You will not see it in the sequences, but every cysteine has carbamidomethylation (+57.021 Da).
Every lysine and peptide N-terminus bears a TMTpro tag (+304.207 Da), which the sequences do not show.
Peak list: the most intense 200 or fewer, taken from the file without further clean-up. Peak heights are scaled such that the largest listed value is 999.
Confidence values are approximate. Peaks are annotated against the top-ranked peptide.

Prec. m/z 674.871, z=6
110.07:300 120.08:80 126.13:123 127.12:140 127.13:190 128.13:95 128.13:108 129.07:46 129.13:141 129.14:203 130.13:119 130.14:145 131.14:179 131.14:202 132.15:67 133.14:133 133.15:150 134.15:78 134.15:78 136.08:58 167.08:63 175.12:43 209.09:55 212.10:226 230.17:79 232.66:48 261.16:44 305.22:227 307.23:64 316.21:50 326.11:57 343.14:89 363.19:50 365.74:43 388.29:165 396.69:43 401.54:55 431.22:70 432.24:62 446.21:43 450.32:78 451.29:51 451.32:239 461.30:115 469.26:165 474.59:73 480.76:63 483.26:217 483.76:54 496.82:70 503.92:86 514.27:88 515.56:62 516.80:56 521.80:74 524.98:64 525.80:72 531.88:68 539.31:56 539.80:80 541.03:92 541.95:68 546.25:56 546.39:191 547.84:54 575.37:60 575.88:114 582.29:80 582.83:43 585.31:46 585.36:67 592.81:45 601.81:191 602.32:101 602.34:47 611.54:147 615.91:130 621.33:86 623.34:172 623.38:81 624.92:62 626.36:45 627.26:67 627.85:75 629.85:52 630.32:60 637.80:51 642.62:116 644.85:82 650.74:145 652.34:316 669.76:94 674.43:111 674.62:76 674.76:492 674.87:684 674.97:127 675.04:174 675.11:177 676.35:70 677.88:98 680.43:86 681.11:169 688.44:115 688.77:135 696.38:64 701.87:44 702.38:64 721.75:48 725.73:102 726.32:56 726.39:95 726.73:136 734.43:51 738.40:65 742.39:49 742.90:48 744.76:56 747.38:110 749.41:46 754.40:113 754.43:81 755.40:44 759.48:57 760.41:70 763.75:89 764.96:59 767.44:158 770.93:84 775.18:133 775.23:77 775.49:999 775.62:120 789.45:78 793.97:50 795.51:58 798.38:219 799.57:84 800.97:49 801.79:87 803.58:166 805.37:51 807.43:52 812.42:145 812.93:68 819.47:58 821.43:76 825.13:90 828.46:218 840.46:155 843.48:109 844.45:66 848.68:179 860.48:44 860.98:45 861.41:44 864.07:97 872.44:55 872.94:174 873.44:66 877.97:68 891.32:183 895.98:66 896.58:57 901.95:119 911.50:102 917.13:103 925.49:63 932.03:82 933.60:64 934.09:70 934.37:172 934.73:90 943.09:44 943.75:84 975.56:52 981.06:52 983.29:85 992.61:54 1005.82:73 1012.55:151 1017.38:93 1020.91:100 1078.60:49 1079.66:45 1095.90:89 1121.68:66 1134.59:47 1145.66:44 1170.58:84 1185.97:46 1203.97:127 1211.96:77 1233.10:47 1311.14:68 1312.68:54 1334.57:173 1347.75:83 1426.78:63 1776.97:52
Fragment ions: 110.07 (H immonium) | 126.13 (tag reporter) | 127.12 (tag reporter) | 127.13 (tag reporter) | 128.13 (tag reporter) | 128.13 (tag reporter) | 129.13 (tag reporter) | 129.14 (tag reporter) | 130.13 (tag reporter) | 130.14 (tag reporter) | 131.14 (tag reporter) | 131.14 (tag reporter) | 132.15 (tag reporter) | 133.14 (tag reporter) | 133.15 (tag reporter) | 134.15 (tag reporter) | 134.15 (tag reporter) | 136.08 (Y immonium) | 305.22 (intact tag) | 343.14 (internal PNM) | 401.54 (y8³⁺) | 451.32 (y1) | 483.26 (b6²⁺) | 483.76 (b6²⁺ isotope) | 514.27 (b11³⁺) | 539.80 (b7²⁺) | 582.29 (y13³⁺) | 592.81 (y8-H2O²⁺) | 601.81 (y8²⁺) | 602.32 (y8²⁺ isotope) | 621.33 (b8²⁺) | 623.34 (b14³⁺) | 652.34 (y9²⁺) | 674.87 (parent⁶⁺) | 675.04 (parent⁶⁺ isotope) | 677.88 (b9²⁺) | 680.43 (y3) | 701.87 (y10²⁺) | 702.38 (y10²⁺ isotope) | 726.39 (y14³⁺) | 726.73 (y14³⁺ isotope) | 742.39 (b10²⁺) | 767.44 (b15³⁺) | 801.79 (y16³⁺) | 812.42 (b12-H2O²⁺) | 812.93 (b12-H2O²⁺ isotope) | 821.43 (b12²⁺) | 828.46 (b5) | 840.46 (y4) | 872.94 (y13²⁺) | 873.44 (y13²⁺ isotope) | 877.97 (b13²⁺) | 911.50 (y5) | 925.49 (b14-H2O²⁺) | 1078.60 (b7) | 1185.97 (y26³⁺)
Top hit: ALSDHHIYLEGTLLKPNMVTPGHACTQK
Match probability: 0.99
PTMs: only the fixed ones
Formula: C161[13C]21H294N42[15N]6O50S2
Calculated mass: 4043.1906 Da
Share of listed intensity explained: 36%
Bond coverage: 19 of 27
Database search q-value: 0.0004
From protein: Fructose-bisphosphate aldolase A (ALDOA, P04075)
Taxon: Homo sapiens
Order not shown by the fragments: A1-L2, S3-H5, P16-M18, P21-H23, T26-Q27

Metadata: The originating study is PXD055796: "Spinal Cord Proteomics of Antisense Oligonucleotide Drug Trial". The sample under study is from Homo sapiens. The sample: run type: fraction series; material: spinal cord tissue; extract: high-pH reversed-phase peptide fraction; fraction: 28. The digestion used trypsin. Spectra from Orbitrap Astral, fragmentation method HCD.